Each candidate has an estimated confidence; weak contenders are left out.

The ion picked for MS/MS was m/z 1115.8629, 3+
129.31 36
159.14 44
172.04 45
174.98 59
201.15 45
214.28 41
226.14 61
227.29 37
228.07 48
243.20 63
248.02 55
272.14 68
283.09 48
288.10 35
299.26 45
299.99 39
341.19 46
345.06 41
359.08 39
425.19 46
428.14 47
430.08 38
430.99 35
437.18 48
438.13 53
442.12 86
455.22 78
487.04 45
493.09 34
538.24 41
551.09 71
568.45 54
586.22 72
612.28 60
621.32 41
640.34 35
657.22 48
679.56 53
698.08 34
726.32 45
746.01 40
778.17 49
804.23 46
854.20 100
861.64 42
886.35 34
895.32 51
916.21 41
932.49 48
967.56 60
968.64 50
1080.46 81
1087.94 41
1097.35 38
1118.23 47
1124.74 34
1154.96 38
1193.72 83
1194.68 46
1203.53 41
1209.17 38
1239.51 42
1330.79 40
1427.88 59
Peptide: none found
Precursor neutral mass: 3344.567 Da

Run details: The biological source of the sample is Rattus norvegicus. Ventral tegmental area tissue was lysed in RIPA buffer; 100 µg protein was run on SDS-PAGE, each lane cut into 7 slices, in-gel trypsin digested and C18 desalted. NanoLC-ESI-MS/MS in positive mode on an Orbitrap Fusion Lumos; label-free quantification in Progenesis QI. Conditions of this sample: strain: Sprague Dawley; material: ventral tegmental area tissue; extract: RIPA lysate, SDS-PAGE in-gel trypsin digest. The mass spectrometer used for acquisition was Orbitrap Fusion Lumos. Fragments were measured at unit resolution, so match them within 0.5 m/z.